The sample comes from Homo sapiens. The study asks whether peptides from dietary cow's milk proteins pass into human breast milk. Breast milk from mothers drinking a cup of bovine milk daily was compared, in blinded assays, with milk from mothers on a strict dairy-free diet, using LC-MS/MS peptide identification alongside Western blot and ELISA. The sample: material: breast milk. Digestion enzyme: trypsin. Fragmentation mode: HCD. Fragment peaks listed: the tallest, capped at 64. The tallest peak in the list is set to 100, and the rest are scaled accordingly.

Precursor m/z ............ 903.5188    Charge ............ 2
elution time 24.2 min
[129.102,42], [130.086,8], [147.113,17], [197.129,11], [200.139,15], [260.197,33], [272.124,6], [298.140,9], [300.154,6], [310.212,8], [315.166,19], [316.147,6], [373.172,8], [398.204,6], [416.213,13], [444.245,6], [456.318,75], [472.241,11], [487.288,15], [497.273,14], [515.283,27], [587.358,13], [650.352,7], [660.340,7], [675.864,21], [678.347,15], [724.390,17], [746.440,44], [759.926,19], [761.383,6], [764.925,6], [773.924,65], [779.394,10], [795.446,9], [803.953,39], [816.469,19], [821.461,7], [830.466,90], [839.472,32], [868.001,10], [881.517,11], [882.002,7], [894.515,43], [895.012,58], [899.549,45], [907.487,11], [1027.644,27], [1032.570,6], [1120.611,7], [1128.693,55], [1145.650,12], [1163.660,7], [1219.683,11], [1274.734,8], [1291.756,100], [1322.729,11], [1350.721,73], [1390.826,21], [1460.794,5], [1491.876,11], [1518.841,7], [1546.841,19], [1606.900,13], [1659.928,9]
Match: AKDTVYTKGRVMPVLK, probability 0.99
Molecular formula: C81H140N22O22S
Theoretical neutral mass: 1805.0233 Da
Mass error: -0.2 ppm
Bond coverage: 14 of 15
From protein: Beta-casein (CSN2, P05814)
Residues: 104-119
Organism: Homo sapiens
Neutral mass: 1805.023 Da
Stretches of unproven order: G9-R10
Peak labels:
[129.102,42] <y1-H2O>, [130.086,8] <y1-NH3>, [147.113,17] <y1>, [197.129,11] <int(PV)>, [200.139,15] <b2>, [260.197,33] <y2>, [272.124,6] <?>, [298.140,9] <b3-NH3>, [300.154,6] <?>, [310.212,8] <int(PVL)>, [315.166,19] <b3>, [316.147,6] <?>, [373.172,8] <?>, [398.204,6] <b4-H2O>, [416.213,13] <b4>, [444.245,6] <int(KDTV)>, [456.318,75] <y4>, [472.241,11] <?>, [487.288,15] <a5>, [497.273,14] <b5-H2O>, [515.283,27] <b5>, [587.358,13] <y5>, [650.352,7] <a6>, [660.340,7] <b6-H2O>, [675.864,21] <b12 2+>, [678.347,15] <b6>, [724.390,17] <b13 2+>, [746.440,44] <y13 2+>, [759.926,19] <?>, [761.383,6] <b7-H2O>, [764.925,6] <b14-H2O 2+>, [773.924,65] <b14 2+>, [779.394,10] <b7>, [795.446,9] <y14-NH3 2+>, [803.953,39] <y14 2+>, [816.469,19] <?>, [821.461,7] <b15-H2O 2+>, [830.466,90] <b15 2+>, [839.472,32] <?>, [868.001,10] <y15 2+>, [881.517,11] <?>, [882.002,7] <?>, [894.515,43] <precursor-H2O 2+>, [895.012,58] <precursor-NH3 2+>, [899.549,45] <y8>, [907.487,11] <b8>, [1027.644,27] <y9>, [1032.570,6] <?>, [1120.611,7] <b10>, [1128.693,55] <y10>, [1145.650,12] <?>, [1163.660,7] <?>, [1219.683,11] <b11>, [1274.734,8] <y11-NH3>, [1291.756,100] <y11>, [1322.729,11] <a12>, [1350.721,73] <b12>, [1390.826,21] <y12>, [1460.794,5] <?>, [1491.876,11] <y13>, [1518.841,7] <a14>, [1546.841,19] <b14>, [1606.900,13] <y14>, [1659.928,9] <b15>